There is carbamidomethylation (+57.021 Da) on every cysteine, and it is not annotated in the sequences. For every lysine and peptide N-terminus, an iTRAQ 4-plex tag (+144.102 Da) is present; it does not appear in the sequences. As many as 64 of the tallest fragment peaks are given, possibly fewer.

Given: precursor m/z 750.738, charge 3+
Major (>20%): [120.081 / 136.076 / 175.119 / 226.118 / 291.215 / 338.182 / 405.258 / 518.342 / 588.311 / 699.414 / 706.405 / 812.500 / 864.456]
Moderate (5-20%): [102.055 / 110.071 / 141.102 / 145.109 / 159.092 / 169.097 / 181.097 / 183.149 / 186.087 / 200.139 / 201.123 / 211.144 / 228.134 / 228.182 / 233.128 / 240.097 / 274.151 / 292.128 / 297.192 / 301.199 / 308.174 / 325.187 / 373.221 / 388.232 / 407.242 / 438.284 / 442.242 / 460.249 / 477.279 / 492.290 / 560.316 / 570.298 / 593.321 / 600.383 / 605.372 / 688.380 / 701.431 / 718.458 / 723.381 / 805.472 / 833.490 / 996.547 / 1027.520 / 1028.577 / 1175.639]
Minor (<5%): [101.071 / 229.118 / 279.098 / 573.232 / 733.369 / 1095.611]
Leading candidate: EVSQYIYQVYDSILKN
Reliability: almost certain
Modified residues: only the fixed ones | Theoretical neutral mass: 2249.1823 Da | Backbone bonds with an ion: 12 of 15 | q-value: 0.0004 | Organism: Mus musculus | Observed mass: 2249.192 Da
Peak annotations: imm Q 101.071; imm E 102.055; imm Y 136.076; tag ion 145.109; b1 274.151; b2 373.221; y2-NH3 388.232; y2 405.258; b3-H2O 442.242; b3 460.249; y3 518.342; a4 560.316; b4-H2O 570.298; b4 588.311; y5-NH3 701.431; y5 718.458; b5-H2O 733.369; y6 833.490; b6 864.456; y7 996.547; b7 1027.520; y8 1095.611

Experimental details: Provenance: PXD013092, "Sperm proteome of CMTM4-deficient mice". The sample was taken from Mus musculus. The protease here was trypsin. Acquired on Q Exactive.